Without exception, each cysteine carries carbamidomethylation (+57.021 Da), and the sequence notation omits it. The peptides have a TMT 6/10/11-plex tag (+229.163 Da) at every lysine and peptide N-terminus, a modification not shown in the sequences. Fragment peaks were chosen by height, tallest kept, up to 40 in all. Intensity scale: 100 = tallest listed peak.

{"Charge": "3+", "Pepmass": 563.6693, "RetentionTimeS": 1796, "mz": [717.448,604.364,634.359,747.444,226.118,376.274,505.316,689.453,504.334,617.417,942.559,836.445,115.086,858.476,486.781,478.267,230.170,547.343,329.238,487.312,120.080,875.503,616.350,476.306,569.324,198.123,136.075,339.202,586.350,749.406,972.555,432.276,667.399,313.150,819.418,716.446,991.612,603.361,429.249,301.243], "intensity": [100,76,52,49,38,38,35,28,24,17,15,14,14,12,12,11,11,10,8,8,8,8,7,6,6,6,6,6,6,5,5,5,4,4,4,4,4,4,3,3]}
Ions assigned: 376.274 -> y1, 505.316 -> y2, 634.359 -> y3, 747.444 -> y4, 875.503 -> y5, 972.555 -> y6, 486.781 -> y6++, 329.238 -> b1, 476.306 -> b2, 547.343 -> b3, 604.364 -> b4, 717.448 -> b5, 942.559 -> b7, 616.350 -> y3-H2O, 858.476 -> y5-NH3, 429.249 -> y5-H2O++, 478.267 -> y6-NH3++, 586.350 -> b4-H2O, 301.243 -> a1, 689.453 -> a5, 198.123 -> internal PQ-CO, 226.118 -> internal PQ, 339.202 -> internal LPQ, 120.080 -> imm. F, 230.170 -> whole tag
Ranked matches:
#1 VFAGLPQLEEK | confident
Mods: only the fixed ones; Calculated monoisotopic mass: 1687.9915 Da; Error: -3.2 ppm; Matched intensity: 82%; Cleavages seen: 10 of 10; Stretches of unproven order: none

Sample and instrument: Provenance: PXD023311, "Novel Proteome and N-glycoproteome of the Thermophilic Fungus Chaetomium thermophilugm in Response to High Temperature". Organism(s): Thermochaetoides thermophila. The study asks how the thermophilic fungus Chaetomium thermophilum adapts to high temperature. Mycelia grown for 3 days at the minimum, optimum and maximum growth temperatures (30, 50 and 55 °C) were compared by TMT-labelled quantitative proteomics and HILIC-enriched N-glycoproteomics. Proteins were digested with trypsin. Peptides were fragmented with HCD and the spectra were recorded on Q Exactive Plus.